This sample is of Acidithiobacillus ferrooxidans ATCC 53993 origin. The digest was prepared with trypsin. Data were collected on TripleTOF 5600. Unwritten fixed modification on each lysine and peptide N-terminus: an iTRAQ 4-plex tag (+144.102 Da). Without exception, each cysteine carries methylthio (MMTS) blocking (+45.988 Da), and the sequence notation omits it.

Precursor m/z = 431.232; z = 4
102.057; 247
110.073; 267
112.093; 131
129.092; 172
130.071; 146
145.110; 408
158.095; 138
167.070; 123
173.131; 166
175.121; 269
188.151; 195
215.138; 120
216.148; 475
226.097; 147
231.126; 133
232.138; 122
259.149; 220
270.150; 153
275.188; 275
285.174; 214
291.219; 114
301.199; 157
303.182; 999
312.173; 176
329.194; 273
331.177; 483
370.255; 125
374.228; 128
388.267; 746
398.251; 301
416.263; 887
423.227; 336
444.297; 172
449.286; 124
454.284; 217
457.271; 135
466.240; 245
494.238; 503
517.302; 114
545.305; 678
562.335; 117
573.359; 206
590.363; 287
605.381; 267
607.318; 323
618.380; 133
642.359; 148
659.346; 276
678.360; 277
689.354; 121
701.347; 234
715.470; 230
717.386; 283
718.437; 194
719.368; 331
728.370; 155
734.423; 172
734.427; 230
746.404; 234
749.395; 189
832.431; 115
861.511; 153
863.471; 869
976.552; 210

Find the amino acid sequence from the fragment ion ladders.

Neutral mass 1720.899 Da (precursor m/z 431.232, 4+).

From a start of water plus a proton (19.018), the y ions read from the C-terminal end:
y1 175.121: +156.103 = R
y2 232.138: +57.017 = G
y4 605.381: +373.243 = maybe K(+144.10) + T; order not shown
y5 734.427: +129.046 = E
y6 863.471: +129.044 = E
y7 976.552: +113.081 = L/I
Step from the final y ion to the whole peptide (MH+): 745.35 = a stretch that the mass alone does not identify

The b ladder begins at 1.007 (a proton) and is read from the N-terminus:
b1 216.148: +215.141 = A with the terminal +144.10
b2 303.182: +87.034 = S
b3 416.263: +113.081 = L/I
b4 545.305: +129.042 = E
b5 659.346: +114.041 = N

The complement of y 976.552 lies 87.02 from b 659.346: S

Combined: ASLENSLEE[gap 373.243]GR. These steps give only the mass of each gap. L is written for L/I.

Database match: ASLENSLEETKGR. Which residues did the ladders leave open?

TK(+144.10) accounts for the 373.243 gap (calc. 373.245).
Its calculated mass is 1720.920 Da, and the precursor gives 1720.899.

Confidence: 0.99
Fragment matches: {"145.11": "intact tag", "158.10": "y1-NH3+", "175.12": "y1+", "188.15": "a1+", "216.15": "b1+", "232.14": "y2+", "275.19": "a2+", "303.18": "b2+", "388.27": "a3+", "398.25": "b3-H2O+", "416.26": "b3+", "423.23": "y6-H2O++", "545.31": "b4+", "605.38": "y4+", "659.35": "b5+", "728.37": "b6-H2O+", "734.43": "y5+", "863.47": "y6+", "976.55": "y7+"}